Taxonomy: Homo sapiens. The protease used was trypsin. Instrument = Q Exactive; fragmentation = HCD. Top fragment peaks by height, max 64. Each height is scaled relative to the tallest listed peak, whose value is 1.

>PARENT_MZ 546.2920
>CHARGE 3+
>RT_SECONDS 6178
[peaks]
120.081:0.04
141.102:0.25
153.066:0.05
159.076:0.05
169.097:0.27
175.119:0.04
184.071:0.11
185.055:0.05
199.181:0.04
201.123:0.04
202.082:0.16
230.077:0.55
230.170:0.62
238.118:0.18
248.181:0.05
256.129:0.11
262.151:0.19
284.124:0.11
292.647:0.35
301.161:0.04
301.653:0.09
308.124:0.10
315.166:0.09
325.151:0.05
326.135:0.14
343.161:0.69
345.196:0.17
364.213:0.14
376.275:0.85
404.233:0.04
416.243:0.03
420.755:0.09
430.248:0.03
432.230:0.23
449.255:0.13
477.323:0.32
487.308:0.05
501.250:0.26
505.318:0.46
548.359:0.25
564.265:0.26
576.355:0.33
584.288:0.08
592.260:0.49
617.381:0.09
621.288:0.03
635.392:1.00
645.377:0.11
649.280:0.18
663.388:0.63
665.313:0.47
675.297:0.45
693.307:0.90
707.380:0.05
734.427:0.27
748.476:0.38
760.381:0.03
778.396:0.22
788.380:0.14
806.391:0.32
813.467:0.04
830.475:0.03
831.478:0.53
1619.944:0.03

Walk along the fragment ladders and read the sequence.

With m/z 546.2920 and charge 3+, the precursor has a neutral mass of 1635.854 Da.

y fragments, read from the C-terminus, starting with one water and one proton (19.018):
y1 376.275: +357.257 = K(+229.16)
y2 505.318: +129.043 = E
y3 576.355: +71.037 = A
y4 663.388: +87.033 = S
y5 734.427: +71.039 = A
y6 831.478: +97.051 = P
Step from the last y ion to MH+: 805.38 = a stretch that the mass alone does not identify

b series, reading in from the N-terminus, initial value a proton (1.007):
b1 345.196: +344.189 = D with the terminal +229.16
b2 432.230: +87.034 = S
b3 592.260: +160.030 = C(+57.02)
b4 693.307: +101.047 = T
b5 806.391: +113.084 = L/I

[TMT6plex]-DSC[Carbamidomethyl]TLPASAEK[TMT6plex], calculated mass 1635.854 Da, is the peptide that was matched. The ladders do not distinguish L from I.

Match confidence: very strong
Peaks accounted for:
- internal PA-CO, 141.102
- internal AS, 159.076
- internal PA, 169.097
- whole tag, 230.170
- internal PAS-H2O, 238.118
- internal PAS, 256.129
- b1, 345.196
- y1, 376.275
- a2, 404.233
- y6²⁺, 416.243
- b2, 432.230
- y2-H2O, 487.308
- y2, 505.318
- a3, 564.265
- y3, 576.355
- b3, 592.260
- y4-H2O, 645.377
- y4, 663.388
- a4, 665.313
- b4-H2O, 675.297
- b4, 693.307
- y5, 734.427
- a5, 778.396
- b5-H2O, 788.380
- b5, 806.391
- y6-H2O, 813.467
- y6, 831.478